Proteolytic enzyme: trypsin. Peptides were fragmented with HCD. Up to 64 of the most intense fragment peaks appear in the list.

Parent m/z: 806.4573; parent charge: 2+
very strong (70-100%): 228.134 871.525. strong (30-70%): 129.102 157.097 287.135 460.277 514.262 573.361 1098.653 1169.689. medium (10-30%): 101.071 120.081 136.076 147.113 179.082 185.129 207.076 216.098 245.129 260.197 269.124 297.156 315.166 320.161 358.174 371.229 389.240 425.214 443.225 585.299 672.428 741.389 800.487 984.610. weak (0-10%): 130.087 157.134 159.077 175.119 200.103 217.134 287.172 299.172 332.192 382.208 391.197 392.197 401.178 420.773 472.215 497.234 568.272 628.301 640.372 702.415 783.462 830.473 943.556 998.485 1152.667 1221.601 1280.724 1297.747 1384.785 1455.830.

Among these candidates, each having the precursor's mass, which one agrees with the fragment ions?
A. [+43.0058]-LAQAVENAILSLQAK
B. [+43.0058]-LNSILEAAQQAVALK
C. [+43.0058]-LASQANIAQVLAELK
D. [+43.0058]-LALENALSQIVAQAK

C
In terms of matched b and y ions, the counts are 5 for A, 5 for B, 21 for C and 5 for D.

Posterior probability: 99%
Matched peaks:
871.525 → y8
228.134 → b2
1169.689 → y11
157.097 → b1
1098.653 → y10
129.102 → a1
460.277 → y4
573.361 → y5
514.262 → b5
287.135 → ASQ internal
260.197 → y2
741.389 → b7
216.098 → SQ internal
984.610 → y9
315.166 → b3
672.428 → y6
800.487 → y7
147.113 → y1
297.156 → b3-H2O
389.240 → y3
443.225 → b4
185.129 → IA internal
269.124 → ASQ-H2O internal
101.071 → immonium Q
425.214 → b4-H2O
371.229 → y3-H2O
358.174 → ASQA internal
1297.747 → y12
497.234 → b5-NH3
130.087 → y1-NH3
299.172 → ANI internal
1384.785 → y13
157.134 → IA-CO internal
287.172 → a3
1455.830 → y14
200.103 → QA internal
401.178 → SQAN internal
640.372 → y12-H2O^2
1280.724 → y12-NH3
159.077 → AS internal
783.462 → y7-NH3
628.301 → b6
1152.667 → y11-NH3